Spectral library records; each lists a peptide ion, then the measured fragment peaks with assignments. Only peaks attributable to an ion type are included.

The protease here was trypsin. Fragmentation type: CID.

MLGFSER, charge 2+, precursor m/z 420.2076
[86.096, 73] [immonium L/I]; [104.052, 382] [immonium M]; [120.080, 83] [immonium F]; [175.120, 49] [y1];
[217.137, 823] [a2]; [245.132, 293] [b2]; [292.129, 14] [int GFS]; [302.151, 60] [b3];
[354.686, 29] [y6^2]; [391.197, 39] [y3]; [411.203, 20] [prec-H2O^2]; [538.259, 86] [y4];
[578.251, 16] [y5-NH3]; [595.283, 999] [y5]; [690.360, 14] [y6-H2O]; [708.370, 116] [y6]
Estimated confidence: 95%